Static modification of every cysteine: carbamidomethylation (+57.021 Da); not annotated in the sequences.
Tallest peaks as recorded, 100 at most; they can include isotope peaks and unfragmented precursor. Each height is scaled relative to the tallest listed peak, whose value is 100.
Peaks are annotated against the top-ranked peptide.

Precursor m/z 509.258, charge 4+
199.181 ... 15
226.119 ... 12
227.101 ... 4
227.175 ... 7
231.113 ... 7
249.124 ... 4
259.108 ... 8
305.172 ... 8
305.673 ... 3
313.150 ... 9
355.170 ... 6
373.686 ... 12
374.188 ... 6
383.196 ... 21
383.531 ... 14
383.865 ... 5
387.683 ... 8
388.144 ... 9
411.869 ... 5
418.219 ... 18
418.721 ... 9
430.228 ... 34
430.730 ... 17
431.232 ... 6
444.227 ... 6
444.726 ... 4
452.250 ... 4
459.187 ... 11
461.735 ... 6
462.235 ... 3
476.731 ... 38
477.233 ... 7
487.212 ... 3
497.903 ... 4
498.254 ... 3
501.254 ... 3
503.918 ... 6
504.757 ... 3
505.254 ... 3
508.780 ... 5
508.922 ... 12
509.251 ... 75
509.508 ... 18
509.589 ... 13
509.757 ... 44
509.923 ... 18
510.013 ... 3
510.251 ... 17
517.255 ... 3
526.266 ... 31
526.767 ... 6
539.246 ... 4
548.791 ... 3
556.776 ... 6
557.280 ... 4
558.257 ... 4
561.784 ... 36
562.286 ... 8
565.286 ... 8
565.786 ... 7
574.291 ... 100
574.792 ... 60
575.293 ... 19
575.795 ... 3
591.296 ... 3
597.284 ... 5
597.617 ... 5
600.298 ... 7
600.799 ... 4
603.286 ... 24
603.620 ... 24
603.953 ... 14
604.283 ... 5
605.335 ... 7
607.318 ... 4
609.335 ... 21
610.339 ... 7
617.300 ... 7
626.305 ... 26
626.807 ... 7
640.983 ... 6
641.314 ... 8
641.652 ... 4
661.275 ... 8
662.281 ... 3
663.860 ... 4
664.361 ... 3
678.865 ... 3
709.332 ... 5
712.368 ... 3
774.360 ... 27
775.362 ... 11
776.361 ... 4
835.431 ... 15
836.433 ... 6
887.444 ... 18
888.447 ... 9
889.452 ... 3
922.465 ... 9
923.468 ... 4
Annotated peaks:
y(5)	609.335
y(5)^2	305.172
y(7)	835.431
y(7)^2	418.219
y(8)	922.465
y(8)^2	461.735
y(10)^2	574.291
y(10)^3	383.196
y(12)^2	712.368
y(15)^3	603.286
y(16)^3	640.983
b(2)	227.175
b(6)	774.360
b(6)^2	387.683
b(7)	887.444
b(7)^2	444.227
b(9)^2	556.776
b(10)^2	600.298
y(9)-NH3^2	517.255
y(10)-H2O^2	565.286
b(10)-H2O^2	591.296
a(2)	199.181
parent-H2O^4	504.757
int(PQ)	226.119
int(PE)	227.101
int(PQS)	313.150
int(PQSPE)	539.246
y(5)^2 iso1	305.673
y(10)^3 iso1	383.531
y(10)^3 iso2	383.865
y(7)^2 iso1	418.721
b(7)^2 iso1	444.726
y(8)^2 iso1	462.235
b(9)^2 iso1	557.280
y(10)-H2O^2 iso1	565.786
y(10)^2 iso1	574.792
y(10)^2 iso2	575.293
y(10)^2 iso3	575.795
b(10)^2 iso1	600.799
y(15)^3 iso1	603.620
y(15)^3 iso2	603.953
y(15)^3 iso3	604.283
y(5) iso1	610.339
y(16)^3 iso1	641.314
y(16)^3 iso2	641.652
b(6) iso1	775.362
b(6) iso2	776.361
y(7) iso1	836.433
b(7) iso1	888.447
b(7) iso2	889.452
y(8) iso1	923.468
Leading candidate: LISHCYIPQSPEPDLHK - 99%
PTMs: only the fixed ones
Elemental formula: C91H140N24O27S
Share of listed intensity explained: 51%
Cleavages seen: 8 of 16
Precursor neutral mass: 2033.003 Da
Residues whose order the peaks leave open: S3-C5, P8-Q9, P11-E12, P13-K17

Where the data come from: Recorded for this sample: run type: standard. The peptide ions were fragmented by HCD. The peptides are synthetic standards.